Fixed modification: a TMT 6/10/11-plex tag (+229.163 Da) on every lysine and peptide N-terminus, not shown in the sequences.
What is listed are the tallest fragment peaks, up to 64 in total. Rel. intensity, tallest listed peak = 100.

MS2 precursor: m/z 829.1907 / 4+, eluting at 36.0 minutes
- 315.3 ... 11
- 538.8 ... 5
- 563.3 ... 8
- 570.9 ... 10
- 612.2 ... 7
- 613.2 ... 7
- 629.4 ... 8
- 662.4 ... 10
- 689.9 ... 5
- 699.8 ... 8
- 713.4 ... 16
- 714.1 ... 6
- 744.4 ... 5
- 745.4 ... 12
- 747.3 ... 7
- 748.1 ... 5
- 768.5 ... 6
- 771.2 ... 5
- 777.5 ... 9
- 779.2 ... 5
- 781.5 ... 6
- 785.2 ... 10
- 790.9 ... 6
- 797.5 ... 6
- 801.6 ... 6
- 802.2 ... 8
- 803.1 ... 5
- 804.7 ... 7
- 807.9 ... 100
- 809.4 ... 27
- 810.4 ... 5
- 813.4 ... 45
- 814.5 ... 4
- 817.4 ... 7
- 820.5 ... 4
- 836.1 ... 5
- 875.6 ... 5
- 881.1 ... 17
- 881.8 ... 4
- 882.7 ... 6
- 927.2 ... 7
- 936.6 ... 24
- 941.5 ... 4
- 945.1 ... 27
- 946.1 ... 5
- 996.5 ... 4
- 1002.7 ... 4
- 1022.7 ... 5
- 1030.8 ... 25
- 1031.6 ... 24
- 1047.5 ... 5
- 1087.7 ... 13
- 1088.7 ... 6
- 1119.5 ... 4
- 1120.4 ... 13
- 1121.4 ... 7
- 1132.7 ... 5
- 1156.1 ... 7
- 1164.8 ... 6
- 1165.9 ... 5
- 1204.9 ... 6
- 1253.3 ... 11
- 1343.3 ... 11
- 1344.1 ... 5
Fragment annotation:
629.4: y6
315.3: y6++
744.4: y7
881.1: y17++
945.1: y18++
1002.7: y19++
1030.8: y20++
1087.7: y21++
1156.1: y22++
1253.3: y24++
563.3: b3
662.4: b4
809.4: b5
570.9: b8++
713.4: b11++
777.5: b12++
882.7: b14++
1343.3: b23++
612.2: y6-NH3
1120.4: b19-H2O++ or b19-NH3++
810.4: b5 isotope
Peptide call: YVAVM[Oxidation]PPHIGDQPLTGAYTVTLDGRGPSR (secure)
Elemental formula: C144[13C]4H234N39[15N]O44S | Intensity explained: 37% | Bond coverage: 12 of 28 | From protein: Flavin reductase (NADPH) (BLVRB, P30043) | Protein's organism: Homo sapiens | Residues the ladder does not order: Y1-A3, P13-L14, T15-L22, G24-R29

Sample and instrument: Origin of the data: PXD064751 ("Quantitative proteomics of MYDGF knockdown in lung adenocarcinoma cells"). The specimen is from Homo sapiens. Proteins were proteolysed with trypsin. Tandem mass spectra were obtained on Orbitrap Fusion Lumos by means of CID fragmentation. Fragment masses are of low resolution, good to about 0.5 m/z.